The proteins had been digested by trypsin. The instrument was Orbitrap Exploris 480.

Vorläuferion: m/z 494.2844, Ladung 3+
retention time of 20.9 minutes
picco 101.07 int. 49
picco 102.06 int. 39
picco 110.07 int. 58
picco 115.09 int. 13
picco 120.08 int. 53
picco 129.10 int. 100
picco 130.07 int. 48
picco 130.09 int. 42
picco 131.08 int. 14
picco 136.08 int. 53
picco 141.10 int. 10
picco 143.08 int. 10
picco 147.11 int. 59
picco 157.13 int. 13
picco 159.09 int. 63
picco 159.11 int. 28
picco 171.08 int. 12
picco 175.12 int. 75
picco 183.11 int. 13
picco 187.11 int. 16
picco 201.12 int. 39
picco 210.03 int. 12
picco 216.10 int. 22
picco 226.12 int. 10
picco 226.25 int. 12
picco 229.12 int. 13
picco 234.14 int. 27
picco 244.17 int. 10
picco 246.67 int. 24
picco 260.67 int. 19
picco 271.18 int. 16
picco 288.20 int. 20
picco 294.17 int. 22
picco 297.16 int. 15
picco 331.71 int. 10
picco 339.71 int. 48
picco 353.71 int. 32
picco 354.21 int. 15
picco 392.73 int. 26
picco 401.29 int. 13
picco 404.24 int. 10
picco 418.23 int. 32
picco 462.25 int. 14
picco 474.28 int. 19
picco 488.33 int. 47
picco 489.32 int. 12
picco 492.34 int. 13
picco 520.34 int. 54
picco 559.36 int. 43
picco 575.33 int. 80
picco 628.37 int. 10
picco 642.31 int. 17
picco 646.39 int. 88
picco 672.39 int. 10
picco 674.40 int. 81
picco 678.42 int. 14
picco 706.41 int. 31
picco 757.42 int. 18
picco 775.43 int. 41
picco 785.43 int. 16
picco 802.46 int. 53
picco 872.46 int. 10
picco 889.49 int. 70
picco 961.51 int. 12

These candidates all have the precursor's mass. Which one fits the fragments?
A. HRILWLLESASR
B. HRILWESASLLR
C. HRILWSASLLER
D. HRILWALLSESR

Answer: B (HRILWESASLLR).

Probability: 99%
Explained peaks: 175.12 (y1) | 288.20 (y2) | 401.29 (y3) | 488.33 (y4) | 559.36 (y5) | 646.39 (y6) | 775.43 (y7) | 961.51 (y8) | 672.39 (y11++) | 294.17 (b2) | 520.34 (b4) | 260.67 (b4++) | 706.41 (b5) | 353.71 (b5++) | 418.23 (b6++) | 271.18 (y2-NH3) | 628.37 (y6-H2O) | 757.42 (y7-H2O) | 492.34 (a4) | 678.42 (a5) | 102.06 (Imm-E) | 110.07 (Imm-H) | 159.09 (Imm-W)